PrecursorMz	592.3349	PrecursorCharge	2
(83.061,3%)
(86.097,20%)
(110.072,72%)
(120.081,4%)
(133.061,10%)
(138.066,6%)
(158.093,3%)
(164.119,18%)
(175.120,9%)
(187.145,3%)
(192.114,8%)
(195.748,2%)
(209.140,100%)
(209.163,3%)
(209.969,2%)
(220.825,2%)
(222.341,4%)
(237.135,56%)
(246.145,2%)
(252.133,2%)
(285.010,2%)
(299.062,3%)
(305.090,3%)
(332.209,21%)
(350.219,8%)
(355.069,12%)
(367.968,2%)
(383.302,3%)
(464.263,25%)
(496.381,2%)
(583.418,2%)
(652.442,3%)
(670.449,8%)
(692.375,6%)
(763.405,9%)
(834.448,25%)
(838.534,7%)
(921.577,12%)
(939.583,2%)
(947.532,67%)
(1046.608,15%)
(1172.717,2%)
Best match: HVIAALDFAAR
How sure: 0.99
Next best: none found
PTMs: none
Formula: C54H86N16O14
Mass error: +3.6 ppm
Share of listed intensity explained: 77%
Bonds covered: 7 of 10
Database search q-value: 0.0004
Peak assignments: 86.097: imm(L/I), 110.072: imm(H), 120.081: imm(F), 158.093: y1-NH3, 175.120: y1, 209.140: a2, 237.135: b2, 332.209: b3-H2O, 350.219: b3, 464.263: y4, 692.375: y6, 763.405: y7, 834.448: y8, 947.532: y9, 1046.608: y10

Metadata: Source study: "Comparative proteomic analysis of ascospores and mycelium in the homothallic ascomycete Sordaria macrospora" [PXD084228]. Organism(s): Sordaria macrospora. The sample: genotype: wild type; medium: SWG medium. The proteins had been digested by trypsin. MS2 spectra: HCD, acquired on Q Exactive HF.